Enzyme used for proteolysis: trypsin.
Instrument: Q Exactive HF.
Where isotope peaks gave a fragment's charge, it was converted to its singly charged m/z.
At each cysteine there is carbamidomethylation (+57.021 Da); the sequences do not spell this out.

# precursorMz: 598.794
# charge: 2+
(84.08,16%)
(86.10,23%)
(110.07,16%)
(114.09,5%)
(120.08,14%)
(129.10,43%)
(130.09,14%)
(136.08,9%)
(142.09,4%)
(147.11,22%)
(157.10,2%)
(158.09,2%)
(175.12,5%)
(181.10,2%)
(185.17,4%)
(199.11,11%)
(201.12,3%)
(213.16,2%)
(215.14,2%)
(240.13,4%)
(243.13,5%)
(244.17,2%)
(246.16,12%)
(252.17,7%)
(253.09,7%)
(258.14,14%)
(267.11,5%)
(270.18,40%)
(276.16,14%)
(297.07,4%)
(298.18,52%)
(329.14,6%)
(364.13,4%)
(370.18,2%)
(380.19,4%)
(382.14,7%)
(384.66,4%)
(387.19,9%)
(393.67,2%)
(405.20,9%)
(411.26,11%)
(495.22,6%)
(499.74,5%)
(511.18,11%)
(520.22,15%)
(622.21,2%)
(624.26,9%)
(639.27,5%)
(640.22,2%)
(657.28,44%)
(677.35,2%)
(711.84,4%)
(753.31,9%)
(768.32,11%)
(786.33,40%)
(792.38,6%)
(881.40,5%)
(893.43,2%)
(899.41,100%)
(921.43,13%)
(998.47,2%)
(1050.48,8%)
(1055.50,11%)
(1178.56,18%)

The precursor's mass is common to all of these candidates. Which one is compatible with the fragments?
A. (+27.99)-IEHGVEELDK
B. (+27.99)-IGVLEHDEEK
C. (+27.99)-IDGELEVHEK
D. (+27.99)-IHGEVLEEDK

Candidate B. b and y ions matched: 4 for A, 20 for B, 6 for C and 6 for D.

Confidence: 0.90
Fragment assignments: y1 = 147.11; y2 = 276.16; y3 = 405.20; y4 = 520.22; y5 = 657.28; y5++ = 329.14; y6 = 786.33; y6++ = 393.67; y7 = 899.41; y8 = 998.47; y8++ = 499.74; y9 = 1055.50; b1 = 142.09; b2 = 199.11; b3 = 298.18; b4 = 411.26; b6 = 677.35; b7 = 792.38; b8 = 921.43; b9 = 1050.48; y1-H2O = 129.10; y1-NH3 = 130.09; y2-H2O = 258.14; y3-H2O = 387.19; y5-H2O = 639.27; y6-H2O = 768.32; y6-H2O++ = 384.66; y7-H2O = 881.40; b2-H2O = 181.10; a1 = 114.09; a3 = 270.18; a8 = 893.43; int. GV = 157.10; int. VL-CO = 185.17; int. VL = 213.16; int. LE-CO = 215.14; int. LE = 243.13; int. HD = 253.09; int. EH = 267.11; int. EHD-H2O = 364.13; int. LEH = 380.19; int. EHD = 382.14; int. LEHD = 495.22; int. EHDE = 511.18; imm. K-NH3 = 84.08; imm. L/I = 86.10; imm. H = 110.07